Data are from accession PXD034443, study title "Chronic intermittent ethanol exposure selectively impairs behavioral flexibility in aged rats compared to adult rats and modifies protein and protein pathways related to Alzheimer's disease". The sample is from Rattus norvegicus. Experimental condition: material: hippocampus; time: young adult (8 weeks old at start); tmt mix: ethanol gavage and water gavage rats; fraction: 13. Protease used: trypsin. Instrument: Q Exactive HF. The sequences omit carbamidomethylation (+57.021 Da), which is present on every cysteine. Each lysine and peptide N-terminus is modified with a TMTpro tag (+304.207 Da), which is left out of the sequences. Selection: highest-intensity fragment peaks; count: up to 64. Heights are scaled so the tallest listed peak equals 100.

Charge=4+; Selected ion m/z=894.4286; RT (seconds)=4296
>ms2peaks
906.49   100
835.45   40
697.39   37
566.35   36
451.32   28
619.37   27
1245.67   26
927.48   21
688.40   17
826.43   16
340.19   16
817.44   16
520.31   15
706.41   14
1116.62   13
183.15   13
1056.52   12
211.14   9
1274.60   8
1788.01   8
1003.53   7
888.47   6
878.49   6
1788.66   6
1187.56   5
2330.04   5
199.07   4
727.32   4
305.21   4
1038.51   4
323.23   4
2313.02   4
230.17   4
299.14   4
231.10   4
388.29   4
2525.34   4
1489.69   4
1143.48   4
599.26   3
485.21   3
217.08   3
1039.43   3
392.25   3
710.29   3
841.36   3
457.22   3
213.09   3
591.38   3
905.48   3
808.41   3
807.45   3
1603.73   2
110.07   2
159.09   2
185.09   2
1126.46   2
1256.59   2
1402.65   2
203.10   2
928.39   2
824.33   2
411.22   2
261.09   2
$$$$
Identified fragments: b6 906.49, b5 835.45, y3 697.39, y2 566.35, y1 451.32, b3 619.37, b9 1245.67, y5 927.48, b4-H2O 688.40, y4 826.43, int. PIE 340.19, b5-H2O 817.44, b2 520.31, b4 706.41, b8 1116.62, int. PI-CO 183.15, y6 1056.52, int. PI 211.14, y8 1274.60, b7 1003.53, b6-H2O 888.47, a6 878.49, y7 1187.56, y17 2330.04, int. SE-H2O 199.07, int. PSNWNQ 727.32, tag ion 305.21, y6-H2O 1038.51, y17-NH3 2313.02, int. PSN 299.14, int. ET 231.10, y10 1489.69, int. PSNWN 599.26, int. PSNW 485.21, int. SE 217.08, b1 392.25, int. ET-H2O 213.09, a3 591.38, y4-H2O 808.41, a5 807.45, y11 1603.73, imm. W 159.09, int. PS 185.09, y8-H2O 1256.59, y9 1402.65, int. ET-CO 203.10, int. EAPI 411.22, int. ME 261.09
Proposed peptide: SQVSEAPIEPSNWNQNSQSMETEMDK [confident, 99%]
Modified residues: only the fixed ones; Precursor mass error: +0.1 ppm; Matched intensity: 91%; Protein match: YLP motif-containing protein 1 (Ylpm1, A0A0G2JYQ3); Residues: 897-922; Protein's organism: Rattus norvegicus; Neutral mass: 3573.685 Da; Residues the ladder does not order: P10-Q15